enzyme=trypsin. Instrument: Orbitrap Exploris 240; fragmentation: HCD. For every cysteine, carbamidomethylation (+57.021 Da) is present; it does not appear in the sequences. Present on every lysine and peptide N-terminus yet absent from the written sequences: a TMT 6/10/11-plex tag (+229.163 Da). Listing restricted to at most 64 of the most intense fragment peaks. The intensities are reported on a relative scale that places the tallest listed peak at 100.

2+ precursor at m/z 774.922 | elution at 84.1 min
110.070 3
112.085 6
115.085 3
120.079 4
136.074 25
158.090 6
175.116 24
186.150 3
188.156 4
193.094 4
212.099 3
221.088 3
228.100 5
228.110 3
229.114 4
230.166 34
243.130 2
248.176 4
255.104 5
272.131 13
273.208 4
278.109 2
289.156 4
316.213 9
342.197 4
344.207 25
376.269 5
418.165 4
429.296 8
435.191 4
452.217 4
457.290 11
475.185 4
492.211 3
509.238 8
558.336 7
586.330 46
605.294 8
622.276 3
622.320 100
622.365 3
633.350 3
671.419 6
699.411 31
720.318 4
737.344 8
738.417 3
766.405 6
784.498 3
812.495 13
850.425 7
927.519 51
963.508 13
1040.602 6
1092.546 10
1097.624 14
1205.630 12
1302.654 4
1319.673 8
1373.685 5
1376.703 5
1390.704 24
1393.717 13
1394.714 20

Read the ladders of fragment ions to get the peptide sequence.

With a charge of 2+, the precursor at m/z 774.922 amounts to 1547.829 Da as a neutral molecule.

y ladder from the C-terminus, baseline water + proton = 19.018:
y1 175.116: +156.098 = R
y2 289.156: +114.040 = N
y3 452.217: +163.061 = Y
y4 509.238: +57.021 = G
y5 622.320: +113.082 = L/I
y6 737.344: +115.024 = D
y7 850.425: +113.081 = L/I
y8 963.508: +113.083 = L/I
y9 1092.546: +129.038 = E
y10 1205.630: +113.084 = L/I
Mass difference, last y ion to MH+: 343.21 = N with the terminal +229.16

b series, N-terminal end first, starting from the mass of a proton (1.007):
b1 344.207: +343.200 = N with the terminal +229.16
b2 457.290: +113.083 = L/I
b3 586.330: +129.040 = E
b4 699.411: +113.081 = L/I
b5 812.495: +113.084 = L/I
b6 927.519: +115.024 = D
b7 1040.602: +113.083 = L/I
b8 1097.624: +57.022 = G
From the last b ion to the whole peptide (MH+, less water): 433.20 = an unresolved gap

The spectrum is assigned to NLELLDLGYNR, calculated mass 1547.851 Da. Note that the steps do not separate L from I.

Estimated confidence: firm, 99%
Ion assignments: 112.085 R-NH3 immonium, 136.074 Y immonium, 158.090 y1-NH3, 175.116 y1, 193.094 internal GY-CO, 221.088 internal GY, 229.114 internal LD, 230.166 cleaved tag, 243.130 internal LE, 272.131 y2-NH3, 278.109 internal YN, 289.156 y2, 316.213 a1, 342.197 internal LLD, 344.207 b1, 429.296 a2, 435.191 y3-NH3, 452.217 y3, 457.290 b2, 492.211 y4-NH3, 509.238 y4, 558.336 a3, 586.330 b3, 605.294 y5-NH3, 622.320 y5, 671.419 a4, 699.411 b4, 720.318 y6-NH3, 737.344 y6, 766.405 prec-NH3²⁺, 784.498 a5, 812.495 b5, 850.425 y7, 927.519 b6, 963.508 y8, 1040.602 b7, 1092.546 y9, 1097.624 b8, 1205.630 y10